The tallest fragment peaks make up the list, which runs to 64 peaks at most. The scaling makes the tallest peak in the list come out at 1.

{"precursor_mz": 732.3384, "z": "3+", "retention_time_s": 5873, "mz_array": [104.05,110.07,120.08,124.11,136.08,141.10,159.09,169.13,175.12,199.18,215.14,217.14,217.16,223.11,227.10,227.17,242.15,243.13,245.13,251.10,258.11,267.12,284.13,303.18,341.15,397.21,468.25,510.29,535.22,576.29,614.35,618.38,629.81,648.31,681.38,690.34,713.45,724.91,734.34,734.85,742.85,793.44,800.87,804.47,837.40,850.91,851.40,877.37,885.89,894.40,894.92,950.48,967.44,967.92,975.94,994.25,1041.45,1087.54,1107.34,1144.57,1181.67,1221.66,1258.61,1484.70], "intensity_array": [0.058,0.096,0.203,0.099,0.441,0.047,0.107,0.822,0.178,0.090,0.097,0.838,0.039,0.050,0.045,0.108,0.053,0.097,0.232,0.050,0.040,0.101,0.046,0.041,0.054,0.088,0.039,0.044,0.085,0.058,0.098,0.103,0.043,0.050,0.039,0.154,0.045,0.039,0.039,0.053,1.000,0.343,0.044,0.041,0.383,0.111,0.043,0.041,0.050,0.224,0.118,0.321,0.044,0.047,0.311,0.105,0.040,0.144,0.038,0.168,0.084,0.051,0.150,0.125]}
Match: IMYSTDPENGHIFNC(cam)IQR (secure)
Modifications: carbamidomethylation on C15; Mass error: -0.1 ppm; Cleavages seen: 14 of 17; Protein match: Glutathione S-transferase 3, mitochondrial (MGST3, O14880); Taxon: Homo sapiens; Observed mass: 2193.993 Da; Residues the ladder does not order: T5-D6, P7-E8, C15-I16
Fragment matches: 104.05 is imm. M; 110.07 is imm. H; 120.08 is imm. F; 136.08 is imm. Y; 175.12 is y1; 217.14 is a2; 223.11 is internal YS-CO; 227.10 is internal PE; 242.15 is internal IQ; 245.13 is b2; 251.10 is internal YS; 303.18 is y2; 341.15 is internal PEN; 535.22 is internal PENGH; 576.29 is y4; 629.81 is y10++; 648.31 is internal PENGHI; 690.34 is y5; 734.34 is y12-NH3++; 734.85 is y12-NH3++ 13C; 742.85 is y12++; 837.40 is y6; 850.91 is y14++; 885.89 is y15-NH3++; 894.40 is y15++; 950.48 is y7; 967.44 is y16-NH3++; 975.94 is y16++; 1041.45 is y17++; 1087.54 is y8; 1144.57 is y9; 1258.61 is y10; 1484.70 is y12

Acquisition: Organism of origin: Homo sapiens. The method of fragmentation was HCD.